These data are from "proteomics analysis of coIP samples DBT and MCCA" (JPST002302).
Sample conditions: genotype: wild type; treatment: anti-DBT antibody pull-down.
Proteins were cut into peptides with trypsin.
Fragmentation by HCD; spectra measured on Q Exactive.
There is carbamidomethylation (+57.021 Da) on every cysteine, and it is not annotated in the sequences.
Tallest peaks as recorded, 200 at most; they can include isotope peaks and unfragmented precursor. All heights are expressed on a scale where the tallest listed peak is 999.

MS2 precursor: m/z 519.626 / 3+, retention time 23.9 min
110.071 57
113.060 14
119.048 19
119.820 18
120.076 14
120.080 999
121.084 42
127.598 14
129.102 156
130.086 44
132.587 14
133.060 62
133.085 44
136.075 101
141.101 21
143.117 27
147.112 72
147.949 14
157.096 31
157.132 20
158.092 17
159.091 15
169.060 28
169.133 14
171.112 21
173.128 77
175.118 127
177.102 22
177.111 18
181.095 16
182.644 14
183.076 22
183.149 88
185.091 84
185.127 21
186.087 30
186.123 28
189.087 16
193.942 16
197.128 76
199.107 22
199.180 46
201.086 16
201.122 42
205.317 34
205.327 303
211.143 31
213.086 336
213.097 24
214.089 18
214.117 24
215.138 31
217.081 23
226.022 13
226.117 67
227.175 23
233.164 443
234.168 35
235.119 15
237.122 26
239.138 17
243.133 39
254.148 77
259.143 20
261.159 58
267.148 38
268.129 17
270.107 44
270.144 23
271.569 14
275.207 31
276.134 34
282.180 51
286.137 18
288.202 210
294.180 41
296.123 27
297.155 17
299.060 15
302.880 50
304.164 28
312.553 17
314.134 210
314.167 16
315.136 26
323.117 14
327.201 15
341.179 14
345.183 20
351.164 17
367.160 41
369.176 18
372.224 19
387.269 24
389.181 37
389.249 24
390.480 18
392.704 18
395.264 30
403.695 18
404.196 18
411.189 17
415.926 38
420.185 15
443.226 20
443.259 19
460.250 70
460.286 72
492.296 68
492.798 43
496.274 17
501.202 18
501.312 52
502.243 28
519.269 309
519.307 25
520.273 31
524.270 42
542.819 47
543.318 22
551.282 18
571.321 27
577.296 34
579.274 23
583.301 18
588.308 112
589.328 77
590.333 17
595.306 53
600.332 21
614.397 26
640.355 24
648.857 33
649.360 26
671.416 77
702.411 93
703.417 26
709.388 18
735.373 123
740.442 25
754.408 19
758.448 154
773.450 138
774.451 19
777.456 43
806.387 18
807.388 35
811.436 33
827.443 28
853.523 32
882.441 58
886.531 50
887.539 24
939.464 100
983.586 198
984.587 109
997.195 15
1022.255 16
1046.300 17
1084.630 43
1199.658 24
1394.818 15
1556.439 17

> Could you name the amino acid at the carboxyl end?
K, that is, lysine.

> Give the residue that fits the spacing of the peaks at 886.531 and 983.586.
The two peaks differ by 97.055; this matches proline (P), residue mass 97.053.

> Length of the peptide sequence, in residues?
It contains 14 residues.

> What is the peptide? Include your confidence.
LFPDTPLALEANKK
Conf.: 99%

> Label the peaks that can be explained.
120.08 (Imm-F), 121.08 (Imm-F M+1), 129.10 (y1-H2O), 130.09 (y1-NH3), 147.11 (y1), 233.16 (a2), 234.17 (a2 M+1), 261.16 (b2), 275.21 (y2), 282.18 (internal-PLA), 296.12 (internal-PDT-H2O), 314.13 (internal-PDT), 314.17 (internal-ALE), 315.14 (internal-PDT M+1), 372.22 (y3-NH3), 389.25 (y3), 395.26 (internal-PLAL), 411.19 (internal-PDTP), 443.23 (internal-EANK), 443.26 (y4-NH3), 460.29 (y4), 492.30 (y9²⁺), 492.80 (y9²⁺ M+1), 524.27 (internal-PDTPL), 542.82 (y10²⁺), 543.32 (y10²⁺ M+1), 571.32 (y5-H2O), 589.33 (y5), 590.33 (y5 M+1), 595.31 (internal-PDTPLA), 600.33 (y11²⁺), 648.86 (y12²⁺), 649.36 (y12²⁺ M+1), 702.41 (y6), 703.42 (y6 M+1), 773.45 (y7), 774.45 (y7 M+1), 886.53 (y8), 887.54 (y8 M+1), 983.59 (y9), 984.59 (y9 M+1), 1084.63 (y10), 1199.66 (y11)

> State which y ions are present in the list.
y1, y2, y3, y4, y5, y6, y7, y8, y9, y10, y11 and y12.

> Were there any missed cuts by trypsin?
Cleavage was missed after K13, for a total of 1.

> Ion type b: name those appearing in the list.
b2.